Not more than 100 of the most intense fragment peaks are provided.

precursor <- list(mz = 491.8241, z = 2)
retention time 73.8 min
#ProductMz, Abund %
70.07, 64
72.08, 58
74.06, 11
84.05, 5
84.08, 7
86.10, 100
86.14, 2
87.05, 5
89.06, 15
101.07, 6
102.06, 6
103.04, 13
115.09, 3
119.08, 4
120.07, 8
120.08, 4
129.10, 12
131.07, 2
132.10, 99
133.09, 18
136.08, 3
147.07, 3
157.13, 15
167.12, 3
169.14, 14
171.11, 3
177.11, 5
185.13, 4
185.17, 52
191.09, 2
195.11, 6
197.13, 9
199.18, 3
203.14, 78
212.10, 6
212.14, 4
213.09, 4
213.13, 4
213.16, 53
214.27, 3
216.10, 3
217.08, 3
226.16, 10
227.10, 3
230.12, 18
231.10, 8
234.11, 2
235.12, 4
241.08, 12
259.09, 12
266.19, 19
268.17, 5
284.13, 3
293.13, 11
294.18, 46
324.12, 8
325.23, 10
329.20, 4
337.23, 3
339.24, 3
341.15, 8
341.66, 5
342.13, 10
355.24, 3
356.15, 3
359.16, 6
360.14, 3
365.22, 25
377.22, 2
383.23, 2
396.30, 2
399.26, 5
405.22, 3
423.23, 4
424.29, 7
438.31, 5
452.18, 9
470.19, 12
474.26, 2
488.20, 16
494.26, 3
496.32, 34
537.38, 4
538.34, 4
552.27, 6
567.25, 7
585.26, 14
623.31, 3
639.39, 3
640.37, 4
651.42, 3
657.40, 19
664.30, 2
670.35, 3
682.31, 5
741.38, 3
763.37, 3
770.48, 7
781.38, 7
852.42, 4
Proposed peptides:
#1 VLLPKVVNT (prob. 0.98)
Modifications: none
Calculated monoisotopic mass: 981.6223 Da
Matched intensity: 37%
Bond coverage: 4 of 8
From protein: Endoplasmic reticulum membrane protein complex subunit 7 (EMC7, Q9NPA0)
Measured neutral mass: 981.634 Da
Stretches of unproven order: V1-L2, P4-V7
Assignments:
immonium P: 70.07
immonium V: 72.08
immonium T: 74.06
immonium K-NH3: 84.08
immonium L/I: 86.10
y1-H2O: 102.06
y1: 120.07
a2: 185.17
b2: 213.16
y2-H2O: 216.10
y2-NH3: 217.08
y2: 234.11
internal-PKV: 325.23
y6++: 329.20
internal-LPK: 339.24
internal-PKVV: 424.29
internal-LPKV: 438.31
internal-PKVVN: 538.34
y6-H2O: 639.39
y6-NH3: 640.37
y6: 657.40
y7: 770.48
Probably co-isolated: EETQPPVAL, 2+, precursor 492.26. Ions: y1 132.10, y2 203.14, b2 259.09, b3 360.14, y4 399.26, b4 488.20, y5 496.32, b5 585.26, b6 682.31, b7 781.38, b8 852.42

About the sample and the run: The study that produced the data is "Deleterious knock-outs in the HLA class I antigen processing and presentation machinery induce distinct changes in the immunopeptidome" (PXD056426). Sample species: Homo sapiens. The study examines how knocking out single genes of the HLA class I antigen processing and presentation machinery (B2M, TAP1, TAP2, TAPBP, IRF2, PDIA3, ERAP1, GANAB, SPPL3, CANX, CALR) in isogenic HAP1 cells changes the presented immunopeptidome compared with wild type cells. Three biological replicates per clone were immunoprecipitated for HLA-I peptides and measured by DDA and DIA, alongside shotgun proteomics. Conditions of this sample: strain: HAP1; material: cultured cells; extract: HLA class I immunopeptides (W6/32 immunoprecipitation). A protease was not used on the sample before the peptides were measured. Instrument = Q Exactive HF; fragmentation = HCD.